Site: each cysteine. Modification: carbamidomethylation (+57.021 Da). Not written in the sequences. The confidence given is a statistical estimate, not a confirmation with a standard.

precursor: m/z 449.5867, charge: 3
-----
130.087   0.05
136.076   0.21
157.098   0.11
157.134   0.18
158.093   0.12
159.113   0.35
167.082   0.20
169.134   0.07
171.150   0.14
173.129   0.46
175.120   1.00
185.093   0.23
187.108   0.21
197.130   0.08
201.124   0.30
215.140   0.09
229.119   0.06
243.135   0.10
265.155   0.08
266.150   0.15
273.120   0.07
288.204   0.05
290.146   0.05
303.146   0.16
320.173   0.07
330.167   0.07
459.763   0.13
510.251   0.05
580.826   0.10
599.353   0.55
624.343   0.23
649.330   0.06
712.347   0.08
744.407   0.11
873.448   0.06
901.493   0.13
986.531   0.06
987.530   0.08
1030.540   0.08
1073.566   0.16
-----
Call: VSLEYRPVIDR 99%
Mods: none
Calculated mass: 1345.7354 Da
Precursor mass error: +2.1 ppm
Share of listed intensity explained: 69%
Cleavages seen: 6 of 10
Measured neutral mass: 1345.738 Da
Order not fixed by the main ion series: L3-E4, Y5-R6, P7-I9
Assigned peaks: 136.08 -> imm(Y) | 158.09 -> y1-NH3 | 159.11 -> a2 | 169.13 -> internal PV-CO | 173.13 -> internal SL-CO | 175.12 -> y1 | 187.11 -> b2 | 197.13 -> internal PV | 201.12 -> internal SL | 215.14 -> internal LE-CO | 229.12 -> internal ID | 243.14 -> internal LE | 273.12 -> y2-NH3 | 290.15 -> y2 | 320.17 -> internal YR | 330.17 -> internal SLE | 459.76 -> y7^2+ | 580.83 -> y9^2+ | 599.35 -> y5 | 624.34 -> y10^2+ | 901.49 -> y7-NH3 | 1030.54 -> y8-NH3

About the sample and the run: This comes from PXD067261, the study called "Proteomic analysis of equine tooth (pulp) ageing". The sample originates from Equus caballus. Conditions of this sample: material: dental pulp of cheek tooth; extract: guanidine hydrochloride extract. Protease for the digest: trypsin. The mass spectrometer used for acquisition was Q Exactive HF.